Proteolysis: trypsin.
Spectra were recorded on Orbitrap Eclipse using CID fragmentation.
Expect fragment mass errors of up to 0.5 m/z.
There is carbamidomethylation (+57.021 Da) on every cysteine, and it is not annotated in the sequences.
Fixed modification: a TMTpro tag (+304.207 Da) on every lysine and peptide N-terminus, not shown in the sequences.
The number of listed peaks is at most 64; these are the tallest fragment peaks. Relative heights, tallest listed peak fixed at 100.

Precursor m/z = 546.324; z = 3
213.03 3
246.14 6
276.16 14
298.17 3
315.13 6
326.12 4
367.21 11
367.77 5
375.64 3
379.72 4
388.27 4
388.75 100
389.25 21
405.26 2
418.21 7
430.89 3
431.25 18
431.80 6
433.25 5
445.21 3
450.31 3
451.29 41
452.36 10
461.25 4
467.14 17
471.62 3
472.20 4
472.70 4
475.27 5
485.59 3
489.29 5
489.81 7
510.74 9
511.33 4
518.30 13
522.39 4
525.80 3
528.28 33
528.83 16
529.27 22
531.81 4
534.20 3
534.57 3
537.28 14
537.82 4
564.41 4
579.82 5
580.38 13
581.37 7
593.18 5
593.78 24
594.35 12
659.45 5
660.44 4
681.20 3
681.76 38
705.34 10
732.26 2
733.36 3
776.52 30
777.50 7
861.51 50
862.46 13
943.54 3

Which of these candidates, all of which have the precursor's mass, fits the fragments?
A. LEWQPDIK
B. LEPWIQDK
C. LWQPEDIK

A, namely LEWQPDIK. How many b and y ions match? 7 for A, 3 for B and 4 for C.

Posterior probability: 0.99
Ions assigned:
mz,ion
388.75,y4++
861.51,b4
451.29,y1
528.28,b6-H2O++
776.52,y4
593.78,b7++
431.25,b4++
862.46,b4 M+1
367.21,b3++
705.34,a3
452.36,y1 M+1
418.21,b1
777.50,y4 M+1
564.41,y2
733.36,b3